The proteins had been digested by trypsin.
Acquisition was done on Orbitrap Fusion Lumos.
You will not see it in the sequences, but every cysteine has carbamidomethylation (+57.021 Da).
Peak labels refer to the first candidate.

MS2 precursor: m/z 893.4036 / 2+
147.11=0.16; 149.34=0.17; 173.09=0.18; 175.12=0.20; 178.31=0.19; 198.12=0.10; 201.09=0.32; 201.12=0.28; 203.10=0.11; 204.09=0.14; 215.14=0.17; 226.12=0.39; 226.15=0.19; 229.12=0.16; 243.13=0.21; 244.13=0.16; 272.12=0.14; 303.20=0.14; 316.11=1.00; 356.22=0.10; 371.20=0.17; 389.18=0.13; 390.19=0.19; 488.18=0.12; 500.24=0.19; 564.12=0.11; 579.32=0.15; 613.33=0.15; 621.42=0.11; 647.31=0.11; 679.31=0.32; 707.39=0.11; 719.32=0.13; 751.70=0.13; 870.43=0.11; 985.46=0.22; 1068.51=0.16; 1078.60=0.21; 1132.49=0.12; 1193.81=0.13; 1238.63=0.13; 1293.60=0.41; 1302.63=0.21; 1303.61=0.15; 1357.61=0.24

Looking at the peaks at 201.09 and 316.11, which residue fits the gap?
Between the peaks lies a gap of 115.02, matching aspartate (D), for which the residue mass is 115.03.

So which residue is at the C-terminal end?
Residue: lysine (K).

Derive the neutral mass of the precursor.
1784.793 Da, found by subtracting 1.00728 from the m/z and multiplying the difference by 2.

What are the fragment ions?
147.11  y1 +K
303.20  y3 +GV
579.32  y5 +FE
870.43  y8 +SGF
985.46  y9 +D
1132.49  y10 +M(ox)
1357.61  y12 +PQ
679.31  y12++
201.09  b2 +AE
316.11  b3 +D
647.31  y12-CH4SO++
173.09  a2
488.18  internal PQM(ox)D

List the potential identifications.
1) AEDIPQM(ox)DSGFFEGVK (almost certain)

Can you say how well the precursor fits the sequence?
theoretical_mz=893.4036; error=0.0 ppm.

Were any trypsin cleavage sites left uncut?
Zero missed sites.

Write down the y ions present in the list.
y1, y3, y5, y8, y9, y10 and y12.

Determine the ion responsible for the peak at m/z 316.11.
That peak, m/z 316.11, is b3: the first 3 residues (AED), charge 1+.